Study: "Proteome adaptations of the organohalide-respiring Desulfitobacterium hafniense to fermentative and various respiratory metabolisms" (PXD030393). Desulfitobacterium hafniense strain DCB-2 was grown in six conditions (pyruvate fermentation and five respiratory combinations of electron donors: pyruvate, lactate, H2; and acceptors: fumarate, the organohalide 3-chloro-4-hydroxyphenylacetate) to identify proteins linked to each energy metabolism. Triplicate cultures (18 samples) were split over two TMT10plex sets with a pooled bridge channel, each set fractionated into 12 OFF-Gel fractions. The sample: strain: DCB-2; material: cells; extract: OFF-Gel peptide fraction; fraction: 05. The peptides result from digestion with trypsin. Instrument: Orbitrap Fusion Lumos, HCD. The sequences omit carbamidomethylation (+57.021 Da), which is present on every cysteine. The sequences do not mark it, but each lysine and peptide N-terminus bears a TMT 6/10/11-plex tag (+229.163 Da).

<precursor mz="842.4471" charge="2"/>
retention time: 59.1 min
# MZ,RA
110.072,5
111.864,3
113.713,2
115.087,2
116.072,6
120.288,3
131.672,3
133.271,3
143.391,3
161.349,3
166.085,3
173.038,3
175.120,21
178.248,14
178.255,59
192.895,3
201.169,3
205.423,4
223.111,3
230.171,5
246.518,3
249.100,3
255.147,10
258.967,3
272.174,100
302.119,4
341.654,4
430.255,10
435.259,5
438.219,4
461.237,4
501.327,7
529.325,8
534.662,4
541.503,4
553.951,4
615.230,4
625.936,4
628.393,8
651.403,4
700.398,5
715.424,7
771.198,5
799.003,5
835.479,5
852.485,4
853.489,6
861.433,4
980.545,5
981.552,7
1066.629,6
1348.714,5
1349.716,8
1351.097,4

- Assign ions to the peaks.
  175.120 y1 +R
272.174 y2 +P
430.255 b2 +AE
529.325 b3 +V
628.393 b4 +V
715.424 b5 +S
852.485 b6 +H
980.545 b7 +Q
255.147 y2-NH3
1348.714 b11-CH4SO
501.327 a3
110.072 H immonium
230.171 intact tag
981.552 b7 13C
1349.716 b11-CH4SO 13C

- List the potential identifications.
  1. AEVVSHQIM[Oxidation]GDPR: 99%

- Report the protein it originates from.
  Oxidoreductase FAD/NAD(P)-binding domain protein (Dhaf_4015, B8FT09), residues 5 to 17.

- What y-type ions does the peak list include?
  y1 and y2.

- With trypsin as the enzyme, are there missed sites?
  No missed cleavages.

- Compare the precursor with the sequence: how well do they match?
  The calculated m/z is 842.4379, so the error is +10.9 ppm.